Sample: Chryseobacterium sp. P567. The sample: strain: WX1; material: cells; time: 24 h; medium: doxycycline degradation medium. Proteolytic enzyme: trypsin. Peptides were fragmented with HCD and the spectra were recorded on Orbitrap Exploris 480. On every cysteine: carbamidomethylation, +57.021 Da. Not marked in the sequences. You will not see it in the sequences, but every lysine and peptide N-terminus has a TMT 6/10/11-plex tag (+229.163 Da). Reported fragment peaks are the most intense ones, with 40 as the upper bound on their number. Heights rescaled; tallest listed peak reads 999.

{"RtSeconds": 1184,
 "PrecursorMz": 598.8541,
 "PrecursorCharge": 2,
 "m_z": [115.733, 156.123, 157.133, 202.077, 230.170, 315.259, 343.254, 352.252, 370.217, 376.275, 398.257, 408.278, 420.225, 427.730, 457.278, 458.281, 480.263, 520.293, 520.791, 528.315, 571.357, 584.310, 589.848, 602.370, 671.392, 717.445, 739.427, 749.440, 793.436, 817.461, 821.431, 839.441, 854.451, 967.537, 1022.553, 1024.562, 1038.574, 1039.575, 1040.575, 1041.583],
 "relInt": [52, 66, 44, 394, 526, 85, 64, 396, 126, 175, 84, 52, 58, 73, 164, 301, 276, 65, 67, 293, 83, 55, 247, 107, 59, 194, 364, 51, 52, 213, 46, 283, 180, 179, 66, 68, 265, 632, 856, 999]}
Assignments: none made
Best hit: none found
Precursor neutral mass: 1195.694 Da